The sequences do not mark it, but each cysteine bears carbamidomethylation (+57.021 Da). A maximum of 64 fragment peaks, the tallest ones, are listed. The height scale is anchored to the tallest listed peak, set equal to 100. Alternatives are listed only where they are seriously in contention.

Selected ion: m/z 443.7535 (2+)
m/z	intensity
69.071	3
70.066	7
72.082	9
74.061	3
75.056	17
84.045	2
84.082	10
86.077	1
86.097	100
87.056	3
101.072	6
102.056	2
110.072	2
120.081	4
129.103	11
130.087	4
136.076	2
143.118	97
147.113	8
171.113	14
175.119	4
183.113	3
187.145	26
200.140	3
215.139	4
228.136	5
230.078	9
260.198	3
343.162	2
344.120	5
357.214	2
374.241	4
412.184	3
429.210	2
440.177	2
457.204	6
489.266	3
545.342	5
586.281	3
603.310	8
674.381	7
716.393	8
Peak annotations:
| m/z | ion |
|---|---|
| 147.113 | y1 +K |
| 260.198 | y2 +I |
| 374.241 | y3 +N |
| 489.266 | y4 +D |
| 603.310 | y5 +N |
| 716.393 | y6 +L |
| 171.113 | b2 +GI |
| 129.103 | y1-18 |
| 130.087 | y1-17 |
| 357.214 | y3-17 |
| 586.281 | y5-17 |
| 143.118 | a2 |
| 200.140 | LN-28 internal |
| 228.136 | LN internal |
| 230.078 | ND internal |
| 343.162 | LND internal |
| 344.120 | NDN internal |
| 457.204 | LNDN internal |
| 84.082 | imm(K-17) |
| 86.097 | imm(L/I) |
| 87.056 | imm(N) |
Best candidate: GILNDNIK
Confidence: 99%
Modified residues: none
Calculated monoisotopic mass: 885.4920 Da
Share of listed intensity explained: 73%
Cleavages seen: 6 of 7
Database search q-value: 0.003
Source protein: Lysine-specific demethylase RSBN1L (RSBN1L, Q6PCB5)
Observed mass: 885.492 Da
Order taken from the database: G1-I2

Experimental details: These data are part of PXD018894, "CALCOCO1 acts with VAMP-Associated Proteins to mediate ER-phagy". The biological source of the sample is Homo sapiens. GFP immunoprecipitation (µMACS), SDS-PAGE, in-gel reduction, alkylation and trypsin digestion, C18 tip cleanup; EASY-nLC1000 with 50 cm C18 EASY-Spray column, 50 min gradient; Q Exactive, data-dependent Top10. Sample details: strain: Flp-In T-REx HEK293; material: cell lysate; genotype: stable expression of EGFP-CALCOCO1; treatment: bait: EGFP-CALCOCO1; extract: GFP immunoprecipitate. Proteolysis was carried out with trypsin. Mass spectrometer Q Exactive, fragmentation HCD.